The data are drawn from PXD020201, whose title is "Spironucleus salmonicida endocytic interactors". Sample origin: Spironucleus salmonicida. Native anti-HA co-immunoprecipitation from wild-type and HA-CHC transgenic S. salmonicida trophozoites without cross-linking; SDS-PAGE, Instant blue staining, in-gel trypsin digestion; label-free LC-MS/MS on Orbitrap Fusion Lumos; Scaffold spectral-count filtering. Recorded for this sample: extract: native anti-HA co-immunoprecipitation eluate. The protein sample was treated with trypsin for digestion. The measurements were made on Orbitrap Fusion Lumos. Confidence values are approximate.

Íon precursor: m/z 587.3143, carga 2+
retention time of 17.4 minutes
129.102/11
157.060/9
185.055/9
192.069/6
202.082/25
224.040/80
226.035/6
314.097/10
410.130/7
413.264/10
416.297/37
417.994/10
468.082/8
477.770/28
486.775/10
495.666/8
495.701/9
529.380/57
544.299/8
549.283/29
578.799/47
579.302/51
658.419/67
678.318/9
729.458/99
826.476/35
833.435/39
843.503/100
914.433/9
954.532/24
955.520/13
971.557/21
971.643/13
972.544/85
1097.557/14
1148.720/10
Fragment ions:
m/z 416.297: y3
m/z 529.380: y4
m/z 658.419: y5
m/z 729.458: y6
m/z 843.503: y7
m/z 972.544: y8
m/z 486.775: y8(2+)
m/z 202.082: b2
m/z 914.433: b8
m/z 129.102: y1-H2O
m/z 826.476: y7-NH3
m/z 954.532: y8-H2O
m/z 955.520: y8-NH3
m/z 477.770: y8-H2O(2+)
m/z 185.055: b2-NH3
m/z 314.097: b3-NH3
m/z 578.799: p-NH3(2+)
m/z 579.302: p-NH3(2+) iso1
Proposed peptide: SNENAELRLK
Confidence in the match: 0.99
Modifications: none
Precursor mass error: -0.8 ppm
Bond coverage: 7 of 9
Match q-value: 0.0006
Protein match: RNA recognition motif-containing protein (SS50377_11273, V6LVS4)
Species: Spironucleus salmonicida
Measured neutral mass: 1172.614 Da
Order not fixed by the main ion series: S1-N2, L9-K10